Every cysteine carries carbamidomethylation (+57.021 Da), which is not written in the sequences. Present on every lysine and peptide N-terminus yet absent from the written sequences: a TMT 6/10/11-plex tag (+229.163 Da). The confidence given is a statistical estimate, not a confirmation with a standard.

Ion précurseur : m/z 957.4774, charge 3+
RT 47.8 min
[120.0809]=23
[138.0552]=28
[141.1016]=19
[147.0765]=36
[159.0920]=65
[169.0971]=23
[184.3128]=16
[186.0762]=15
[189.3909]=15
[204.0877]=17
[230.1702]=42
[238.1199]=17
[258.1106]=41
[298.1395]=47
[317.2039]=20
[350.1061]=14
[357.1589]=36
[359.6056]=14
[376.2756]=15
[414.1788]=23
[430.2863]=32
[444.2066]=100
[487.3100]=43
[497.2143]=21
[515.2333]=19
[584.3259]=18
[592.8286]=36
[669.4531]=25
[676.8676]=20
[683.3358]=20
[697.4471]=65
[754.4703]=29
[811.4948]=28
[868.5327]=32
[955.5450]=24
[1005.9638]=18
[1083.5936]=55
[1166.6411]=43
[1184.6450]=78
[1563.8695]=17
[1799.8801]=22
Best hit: SLGPLGGGSQTWEGSGVLPCVGTPAEQ (fairly confident)
Modified residues: only the fixed ones; Monoisotopic mass: 2869.4119 Da; Precursor error: -0.5 ppm; Intensity explained: 74%; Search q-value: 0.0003; Protein's organism: Homo sapiens; Neutral mass: 2869.410 Da
Labelled peaks:
int PA-CO	141.1016
y1+	147.0765
immonium W	159.0920
int PA	169.0971
whole tag	230.1702
y2-H2O+	258.1106
int PAE	298.1395
b1+	317.2039
int PCV	357.1589
int PCVG	414.1788
b2+	430.2863
y4+	444.2066
b3+	487.3100
int PCVGT	515.2333
a5+	669.4531
y7-H2O+	683.3358
b5+	697.4471
b6+	754.4703
b7+	811.4948
b9+	955.5450
b10+	1083.5936
b11-H2O+	1166.6411
b11+	1184.6450
b17+	1799.8801

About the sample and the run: Organism: Homo sapiens. Sample conditions: material: vitreous humor. The proteins had been digested by trypsin. Tandem mass spectra were obtained on Orbitrap Exploris 480 by means of HCD fragmentation.